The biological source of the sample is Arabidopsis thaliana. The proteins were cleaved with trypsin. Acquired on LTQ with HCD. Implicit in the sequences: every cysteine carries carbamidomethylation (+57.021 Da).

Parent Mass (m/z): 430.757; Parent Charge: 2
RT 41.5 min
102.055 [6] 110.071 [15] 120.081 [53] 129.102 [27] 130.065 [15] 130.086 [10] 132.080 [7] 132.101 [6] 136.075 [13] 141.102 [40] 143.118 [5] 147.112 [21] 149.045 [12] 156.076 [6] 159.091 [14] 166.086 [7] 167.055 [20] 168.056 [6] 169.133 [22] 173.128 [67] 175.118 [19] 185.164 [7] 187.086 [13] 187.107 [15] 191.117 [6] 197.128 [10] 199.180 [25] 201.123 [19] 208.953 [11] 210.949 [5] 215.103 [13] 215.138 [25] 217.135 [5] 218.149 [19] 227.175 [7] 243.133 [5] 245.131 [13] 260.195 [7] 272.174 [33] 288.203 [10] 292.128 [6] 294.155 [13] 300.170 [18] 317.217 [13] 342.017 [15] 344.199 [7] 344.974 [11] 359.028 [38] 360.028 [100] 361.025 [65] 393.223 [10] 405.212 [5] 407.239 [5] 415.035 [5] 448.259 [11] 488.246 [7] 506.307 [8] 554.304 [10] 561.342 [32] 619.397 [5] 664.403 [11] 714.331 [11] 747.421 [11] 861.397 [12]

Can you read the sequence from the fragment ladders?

The precursor m/z of 430.757 at charge 2+ translates to a neutral mass of 859.499 Da.

Beginning at water plus a proton (19.018), read the y ions from the C-terminus:
y1 147.112: +128.094 = K
y2 218.149: +71.037 = A
y3 317.217: +99.068 = V
y4 448.259: +131.042 = M
y5 561.342: +113.083 = L/I
y6 747.421: +186.079 = W
MH+ exceeds the last y ion by 113.09, corresponding to L/I

Sequence matched: LWLMVAK (theoretical mass 859.499 Da). The ladders do not distinguish L from I.

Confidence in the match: 99%
Ions assigned: 129.102 (y1-H2O), 130.086 (y1-NH3), 147.112 (y1), 159.091 (immonium W), 201.123 (y2-NH3), 218.149 (y2), 272.174 (a2), 300.170 (b2), 317.217 (y3), 448.259 (y4), 561.342 (y5), 747.421 (y6)